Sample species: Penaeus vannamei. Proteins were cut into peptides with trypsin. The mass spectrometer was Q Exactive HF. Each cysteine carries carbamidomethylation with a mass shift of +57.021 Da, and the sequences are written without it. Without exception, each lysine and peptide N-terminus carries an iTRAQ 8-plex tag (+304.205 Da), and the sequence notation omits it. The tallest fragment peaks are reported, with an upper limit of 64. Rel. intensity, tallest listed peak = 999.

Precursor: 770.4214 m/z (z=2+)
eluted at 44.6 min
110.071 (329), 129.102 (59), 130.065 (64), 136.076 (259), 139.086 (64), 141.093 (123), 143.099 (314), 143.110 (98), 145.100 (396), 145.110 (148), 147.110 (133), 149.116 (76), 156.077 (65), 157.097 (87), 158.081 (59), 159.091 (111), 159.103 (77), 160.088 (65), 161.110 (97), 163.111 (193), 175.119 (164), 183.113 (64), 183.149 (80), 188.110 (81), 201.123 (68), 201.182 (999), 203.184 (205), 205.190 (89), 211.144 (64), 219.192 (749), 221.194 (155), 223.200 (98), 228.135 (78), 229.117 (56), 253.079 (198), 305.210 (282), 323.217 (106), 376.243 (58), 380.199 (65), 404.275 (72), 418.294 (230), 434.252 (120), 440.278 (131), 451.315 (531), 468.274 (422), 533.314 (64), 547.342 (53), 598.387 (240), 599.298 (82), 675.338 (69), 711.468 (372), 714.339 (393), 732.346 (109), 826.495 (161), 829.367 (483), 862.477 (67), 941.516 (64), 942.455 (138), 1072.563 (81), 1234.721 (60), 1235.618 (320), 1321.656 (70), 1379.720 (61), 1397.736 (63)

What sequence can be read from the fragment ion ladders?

Precursor (2+) at m/z 770.4214: neutral mass 1538.828 Da.

Start at 19.018 (water plus a proton) and follow the y series from the C-terminus:
y1 451.315: +432.297 = K(+304.21)
y2 598.387: +147.072 = F
y3 711.468: +113.081 = L/I
y4 826.495: +115.027 = tentatively D
y5 941.516: +115.021 = D
y6 1072.563: +131.047 = M
Remaining mass between the last y ion and MH+: 467.27 = Y with the terminal +304.21

b fragments, read from the N-terminus, starting with one proton (1.007):
b1 468.274: +467.267 = Y with the terminal +304.21
b3 714.339: +246.065 = a gap (could be D + M, in either order)
b4 829.367: +115.028 = tentatively D
b5 942.455: +113.088 = L/I
Last b ion to whole peptide (MH+, less water): 579.37 = a gap (could be F + K(+304.21), in either order)

These steps get as far as YMD[115.028]LFK, leaving the gaps open. Leu and Ile weigh the same, so both are written L.

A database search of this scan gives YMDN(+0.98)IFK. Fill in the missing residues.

Gap 115.028 -> N(+0.98) (115.027)
Calculated mass 1538.826 Da; observed 1538.828 Da.

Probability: 99%
Assignments: y(1) 451.315; b(4) 829.367; b(1) 468.274; b(3) 714.339; y(3) 711.468; cleaved tag 305.210; immonium Y 136.076; y(2) 598.387; y(4) 826.495; b(5) 942.455; a(1) 440.278; y(6) 1072.563; y(5) 941.516